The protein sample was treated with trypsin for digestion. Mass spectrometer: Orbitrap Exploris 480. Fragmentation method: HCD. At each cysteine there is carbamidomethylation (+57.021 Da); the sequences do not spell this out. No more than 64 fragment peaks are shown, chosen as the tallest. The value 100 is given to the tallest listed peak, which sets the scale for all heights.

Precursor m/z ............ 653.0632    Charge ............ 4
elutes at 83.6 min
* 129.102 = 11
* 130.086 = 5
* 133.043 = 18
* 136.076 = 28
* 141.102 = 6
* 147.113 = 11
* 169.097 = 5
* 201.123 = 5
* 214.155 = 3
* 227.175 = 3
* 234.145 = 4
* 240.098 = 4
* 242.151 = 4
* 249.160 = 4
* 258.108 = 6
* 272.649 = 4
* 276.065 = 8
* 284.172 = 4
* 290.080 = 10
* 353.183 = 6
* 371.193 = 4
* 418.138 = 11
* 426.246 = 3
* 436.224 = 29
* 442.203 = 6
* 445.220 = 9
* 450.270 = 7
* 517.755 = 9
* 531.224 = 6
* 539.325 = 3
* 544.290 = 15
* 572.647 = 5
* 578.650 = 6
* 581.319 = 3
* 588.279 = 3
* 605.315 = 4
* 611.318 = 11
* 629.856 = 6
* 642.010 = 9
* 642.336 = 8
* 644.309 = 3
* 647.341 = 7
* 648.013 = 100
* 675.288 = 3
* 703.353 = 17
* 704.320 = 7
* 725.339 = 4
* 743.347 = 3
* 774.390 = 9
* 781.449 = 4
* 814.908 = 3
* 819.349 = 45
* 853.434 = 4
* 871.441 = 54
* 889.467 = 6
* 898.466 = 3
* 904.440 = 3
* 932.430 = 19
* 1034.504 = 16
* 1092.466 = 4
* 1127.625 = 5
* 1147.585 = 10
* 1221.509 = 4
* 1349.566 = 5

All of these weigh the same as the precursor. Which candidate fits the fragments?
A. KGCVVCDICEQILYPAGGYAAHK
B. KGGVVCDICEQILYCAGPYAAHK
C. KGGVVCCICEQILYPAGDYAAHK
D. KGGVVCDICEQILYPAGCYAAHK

Selected: A, KGCVVCDICEQILYPAGGYAAHK.

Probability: 99%
Marked peaks:
147.113: y1
284.172: y2
426.246: y4
703.353: y7
774.390: y8
871.441: y9
436.224: y9²⁺
1034.504: y10
517.755: y10²⁺
1147.585: y11
445.220: b4
544.290: b5
272.649: b5²⁺
704.320: b6
819.349: b7
932.430: b8
1092.466: b9
1221.509: b10
1349.566: b11
675.288: b11²⁺
129.102: y1-H2O
130.086: y1-NH3
169.097: b2-NH3
904.440: a8
214.155: QI-CO internal
227.175: IL internal
240.098: EQ-H2O internal
242.151: QI internal
258.108: EQ internal
276.065: CD internal
290.080: CE internal
353.183: EQI-H2O internal
371.193: EQI internal
418.138: CEQ internal
531.224: ICEQ internal
133.043: immonium C(cam)
136.076: immonium Y